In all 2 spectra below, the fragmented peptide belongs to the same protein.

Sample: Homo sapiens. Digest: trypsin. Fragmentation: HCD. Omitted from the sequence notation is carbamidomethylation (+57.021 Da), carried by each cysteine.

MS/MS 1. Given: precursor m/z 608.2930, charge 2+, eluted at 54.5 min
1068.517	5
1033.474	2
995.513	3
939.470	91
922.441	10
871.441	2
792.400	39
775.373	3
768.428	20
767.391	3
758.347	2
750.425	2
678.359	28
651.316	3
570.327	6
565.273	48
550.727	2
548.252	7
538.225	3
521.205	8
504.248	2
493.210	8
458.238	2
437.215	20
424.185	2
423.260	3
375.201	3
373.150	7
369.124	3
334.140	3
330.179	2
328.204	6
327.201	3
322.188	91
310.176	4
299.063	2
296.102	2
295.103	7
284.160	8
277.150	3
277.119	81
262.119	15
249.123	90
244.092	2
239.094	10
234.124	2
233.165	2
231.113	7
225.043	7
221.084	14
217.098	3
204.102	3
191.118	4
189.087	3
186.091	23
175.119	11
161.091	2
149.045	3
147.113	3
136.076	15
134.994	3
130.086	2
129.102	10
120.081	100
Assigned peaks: 175.12 is y1 +R; 322.19 is y2 +F; 437.22 is y3 +D; 565.27 is y4 +Q; 678.36 is y5 +L; 792.40 is y6 +N; 939.47 is y7 +F; 1068.52 is y8 +Q(deam); 277.12 is b2 +FQ(deam); 424.19 is b3 +F; 538.23 is b4 +N; 651.32 is b5 +L; 548.25 is y4-NH3; 775.37 is y6-NH3; 922.44 is y7-NH3; 521.21 is b4-NH3; 249.12 is a2; 234.12 is FN-CO internal; 244.09 is QD internal; 262.12 is FN internal; 375.20 is FNL internal; 504.25 is Q(deam)FNL internal; 120.08 is imm(F)
Best match: FQ(deam)FNLQDFR, near certain, 99%

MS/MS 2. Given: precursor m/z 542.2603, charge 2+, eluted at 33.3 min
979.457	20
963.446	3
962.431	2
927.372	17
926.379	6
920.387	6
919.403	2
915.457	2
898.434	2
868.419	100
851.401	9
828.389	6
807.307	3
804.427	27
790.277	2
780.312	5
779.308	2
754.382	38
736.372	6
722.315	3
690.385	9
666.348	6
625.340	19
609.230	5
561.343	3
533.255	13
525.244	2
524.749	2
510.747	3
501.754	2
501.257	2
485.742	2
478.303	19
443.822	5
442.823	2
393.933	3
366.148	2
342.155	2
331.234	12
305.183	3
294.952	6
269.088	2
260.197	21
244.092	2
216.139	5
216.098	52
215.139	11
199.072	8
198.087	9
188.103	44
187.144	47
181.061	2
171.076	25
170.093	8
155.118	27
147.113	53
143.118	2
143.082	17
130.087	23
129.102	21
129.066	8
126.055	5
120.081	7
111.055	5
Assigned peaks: 147.11 is y1 +K; 260.20 is y2 +I; 331.23 is y3 +A; 478.30 is y4 +F; 625.34 is y5 +M(ox); 754.38 is y6 +E; 868.42 is y7 +N; 216.10 is b2 +NT; 129.10 is y1-H2O; 130.09 is y1-NH3; 561.34 is y5-CH4SO; 690.39 is y6-CH4SO; 736.37 is y6-H2O; 804.43 is y7-CH4SO; 851.40 is y7-NH3; 198.09 is b2-H2O; 199.07 is b2-NH3; 919.40 is b8-H2O; 920.39 is b8-NH3; 188.10 is a2; 533.26 is parent-H2O(2+); 244.09 is NE internal; 366.15 is M(ox)FA internal; 120.08 is imm(F)
Best match: NTNEM(ox)FAIK, near certain, 99%

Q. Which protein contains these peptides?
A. Serine/threonine-protein kinase N2 (PKN2, Q16513).

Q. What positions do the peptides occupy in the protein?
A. FQFNLQDFR (650-658), NTNEMFAIK (678-686).

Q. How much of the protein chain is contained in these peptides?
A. Residue count: 18 covered of 984 total (2%).